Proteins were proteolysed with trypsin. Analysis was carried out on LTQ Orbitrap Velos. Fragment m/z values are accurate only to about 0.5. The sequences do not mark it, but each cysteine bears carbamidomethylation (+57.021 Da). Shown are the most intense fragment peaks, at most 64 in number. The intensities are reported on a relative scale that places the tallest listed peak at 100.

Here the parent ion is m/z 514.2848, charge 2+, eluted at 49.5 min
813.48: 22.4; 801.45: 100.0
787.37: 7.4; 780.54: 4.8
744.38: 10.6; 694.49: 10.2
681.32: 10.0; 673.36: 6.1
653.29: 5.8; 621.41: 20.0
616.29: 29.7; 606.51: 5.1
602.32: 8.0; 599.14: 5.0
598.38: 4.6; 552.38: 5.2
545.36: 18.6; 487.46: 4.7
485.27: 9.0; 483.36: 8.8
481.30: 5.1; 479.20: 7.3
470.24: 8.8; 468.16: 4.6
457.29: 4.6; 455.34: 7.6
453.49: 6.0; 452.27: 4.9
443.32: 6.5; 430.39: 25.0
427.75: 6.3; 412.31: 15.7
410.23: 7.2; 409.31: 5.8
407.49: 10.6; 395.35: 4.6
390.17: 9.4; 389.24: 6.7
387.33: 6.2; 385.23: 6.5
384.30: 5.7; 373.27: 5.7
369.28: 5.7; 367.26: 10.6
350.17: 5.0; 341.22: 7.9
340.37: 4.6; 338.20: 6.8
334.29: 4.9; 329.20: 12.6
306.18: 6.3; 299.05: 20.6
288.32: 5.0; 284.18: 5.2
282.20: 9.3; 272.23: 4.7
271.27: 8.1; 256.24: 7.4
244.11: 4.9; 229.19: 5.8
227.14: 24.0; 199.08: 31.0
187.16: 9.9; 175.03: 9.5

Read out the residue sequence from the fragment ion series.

The precursor m/z of 514.2848 at charge 2+ translates to a neutral mass of 1026.555 Da.

We read the y series from the C-terminus, starting from water plus a proton (19.018):
y1 175.03: +156.01 = R
y3 329.20: +154.17 = a mass that would fit G + P
y4 430.39: +101.19 = T
y5 545.36: +114.97 = D
y6 616.29: +70.93 = A
y ion 744.38: +128.09 = a mass that would fit K/Q, or A + G
y ion 801.45: +57.07 = G
Spacing between the final y ion and MH+: 226.11 = a mass that would fit E + P, or L/I + L/I

b-ion series, N-terminus onward, starting at 1.007 (a proton):
b2 227.14: +226.13 = a mass that would fit E + P, or L/I + L/I
b3 284.18: +57.04 = G
b4 341.22: +57.04 = G
b5 412.31: +71.09 = A
b6 483.36: +71.05 = A

The steps fix {226.13}GGAADT{154.17}R, where a mass stands for residues that they leave open.

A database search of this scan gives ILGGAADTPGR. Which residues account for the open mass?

Gap 226.13 -> IL (226.168)
Gap 154.17 -> PG (154.074)
Calculated mass 1026.546 Da; observed 1026.555 Da.

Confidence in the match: 0.99
Labelled peaks: 175.03 y1; 199.08 a2; 227.14 b2; 256.24 a3; 284.18 b3; 329.20 y3; 341.22 b4; 384.30 a5; 412.31 b5; 430.39 y4; 455.34 a6; 483.36 b6; 545.36 y5; 616.29 y6; 681.32 b8-H2O; 744.38 y8; 801.45 y9